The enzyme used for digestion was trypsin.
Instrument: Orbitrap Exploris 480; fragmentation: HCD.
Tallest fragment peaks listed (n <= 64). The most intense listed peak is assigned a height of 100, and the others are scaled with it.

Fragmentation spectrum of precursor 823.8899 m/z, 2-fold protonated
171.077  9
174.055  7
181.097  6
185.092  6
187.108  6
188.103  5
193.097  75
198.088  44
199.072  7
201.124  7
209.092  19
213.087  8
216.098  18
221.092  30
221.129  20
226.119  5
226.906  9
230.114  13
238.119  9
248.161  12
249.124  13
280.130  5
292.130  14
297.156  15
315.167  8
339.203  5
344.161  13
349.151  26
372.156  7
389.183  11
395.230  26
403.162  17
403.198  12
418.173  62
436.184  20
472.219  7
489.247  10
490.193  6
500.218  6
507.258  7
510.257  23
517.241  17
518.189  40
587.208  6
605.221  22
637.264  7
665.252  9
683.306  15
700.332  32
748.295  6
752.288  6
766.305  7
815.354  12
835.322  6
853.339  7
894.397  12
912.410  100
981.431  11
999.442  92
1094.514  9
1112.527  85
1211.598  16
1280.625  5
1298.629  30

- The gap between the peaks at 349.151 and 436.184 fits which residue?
  Spacing 87.033 -> serine (S), residue mass 87.032.

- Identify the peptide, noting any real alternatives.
  GYQSVISPDW[Trp->Kynurenin]DFTK, probable, 90%

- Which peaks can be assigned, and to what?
  y2 +TK (248.16), y3 +F (395.23), y4 +D (510.26), y5 +W[Trp->Kynurenin] (700.33), y6 +D (815.35), y7 +P (912.41), y8 +S (999.44), y9 +I (1112.53), y10 +V (1211.60), y11 +S (1298.63), b2 +GY (221.09), b3 +Q (349.15), b4 +S (436.18), y5-NH3 (683.31), y7-H2O (894.40), y8-H2O (981.43), y9-H2O (1094.51), y11-H2O (1280.63), b4-H2O (418.17), b5-H2O (517.24), a2 (193.10), int SP (185.09), int SV (187.11), int QS-CO (188.10), int QS-H2O (198.09), int IS (201.12), int PD (213.09), int QS (216.10), int FT-CO (221.13), int FT (249.12), int YQ (292.13), int QSV-H2O (297.16), int QSV (315.17), int PDW[Trp->Kynurenin] (403.16), int SPDW[Trp->Kynurenin] (490.19), int PDW[Trp->Kynurenin]D (518.19), int PDW[Trp->Kynurenin]DFT (766.31)